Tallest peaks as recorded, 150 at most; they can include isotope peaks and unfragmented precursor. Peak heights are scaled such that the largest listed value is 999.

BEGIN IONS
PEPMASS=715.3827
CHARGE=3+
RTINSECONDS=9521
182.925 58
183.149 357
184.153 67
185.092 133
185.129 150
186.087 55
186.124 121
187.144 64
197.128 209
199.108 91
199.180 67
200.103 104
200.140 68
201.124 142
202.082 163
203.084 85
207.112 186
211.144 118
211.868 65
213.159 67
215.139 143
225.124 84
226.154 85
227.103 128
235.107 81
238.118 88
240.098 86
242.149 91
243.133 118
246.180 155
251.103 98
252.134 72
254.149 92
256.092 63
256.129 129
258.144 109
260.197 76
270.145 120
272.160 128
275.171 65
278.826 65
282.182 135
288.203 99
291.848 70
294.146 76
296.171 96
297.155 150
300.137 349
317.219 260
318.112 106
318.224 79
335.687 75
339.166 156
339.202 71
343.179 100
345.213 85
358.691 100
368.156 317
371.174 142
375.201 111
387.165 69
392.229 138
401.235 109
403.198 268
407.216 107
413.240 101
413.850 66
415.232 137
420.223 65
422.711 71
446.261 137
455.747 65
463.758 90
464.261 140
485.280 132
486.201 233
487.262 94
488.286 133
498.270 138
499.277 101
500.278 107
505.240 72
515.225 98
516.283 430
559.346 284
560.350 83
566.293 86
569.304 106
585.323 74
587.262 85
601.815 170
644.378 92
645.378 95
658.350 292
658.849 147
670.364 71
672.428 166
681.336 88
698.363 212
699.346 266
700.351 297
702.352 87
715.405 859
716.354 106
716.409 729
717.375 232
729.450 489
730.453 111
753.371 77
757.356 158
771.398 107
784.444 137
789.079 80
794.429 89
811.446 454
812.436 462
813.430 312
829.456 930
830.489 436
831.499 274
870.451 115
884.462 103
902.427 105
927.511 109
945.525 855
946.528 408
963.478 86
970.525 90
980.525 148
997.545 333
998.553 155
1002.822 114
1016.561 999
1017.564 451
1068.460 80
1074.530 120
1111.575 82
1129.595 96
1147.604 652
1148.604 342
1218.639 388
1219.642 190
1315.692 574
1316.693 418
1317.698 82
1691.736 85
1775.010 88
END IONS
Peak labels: 183.149 is internal LP-CO, 184.153 is internal LP-CO isotope, 185.092 is internal PS, 186.087 is b2, 186.124 is internal GK, 203.084 is internal AM, 211.144 is internal LP, 215.139 is internal LE-CO, 225.124 is internal LE-H2O, 226.154 is internal KP, 238.118 is internal PSA-H2O, 243.133 is internal LE, 246.180 is y2, 254.149 is internal TGL-H2O, 256.129 is internal PSA, 272.160 is internal TGL, 282.182 is internal LPA, 296.171 is b3-H2O, 297.155 is b3-NH3, 300.137 is internal PAM, 317.219 is y3, 318.112 is internal MAD, 318.224 is y3 isotope, 358.691 is b7++, 371.174 is internal PAMA, 403.198 is internal PSAF, 413.240 is internal GLLE, 415.232 is b8++, 446.261 is y4, 463.758 is b9++, 464.261 is y9-H2O++, 486.201 is internal PAMAD, 498.270 is b5, 516.283 is internal PSAFL, 559.346 is y5, 560.350 is y5 isotope, 569.304 is b6, 658.350 is y13++, 658.849 is y13++ isotope, 672.428 is y6, 698.363 is b7-H2O, 699.346 is b7-NH3, 729.450 is y7, 730.453 is y7 isotope, 811.446 is b8-H2O, 812.436 is b8-NH3, 829.456 is b8, 927.511 is y9-H2O, 945.525 is y9, 946.528 is y9 isotope, 980.525 is b10-NH3, 997.545 is b10, 998.553 is b10 isotope, 1016.561 is y10, 1017.564 is y10 isotope, 1129.595 is y11-H2O, 1147.604 is y11, 1148.604 is y11 isotope, 1218.639 is y12, 1219.642 is y12 isotope, 1315.692 is y13, 1316.693 is y13 isotope, 1317.698 is y13 2nd isotope
Proposed peptide: QGKPSAFLPAMADTGLLEAVK
How sure: 99%
Modifications: none
Chemical formula: C96H158N24O29S
Matched intensity: 58%
Bonds covered: 15 of 20
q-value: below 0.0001
Protein match: Polysulfide reductase, subunit A, putative (CT0496, Q8KF36)
Position in protein: 518-538
Residues whose order the peaks leave open: Q1-G2, K3-S5, D13-T14, V20-K21

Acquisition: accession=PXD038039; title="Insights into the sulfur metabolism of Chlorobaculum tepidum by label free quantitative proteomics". Species: Chlorobaculum tepidum TLS. Sample conditions: material: whole cell lysate; time: 20 hours post incubation. Protease used: trypsin. Ions fragmented via HCD.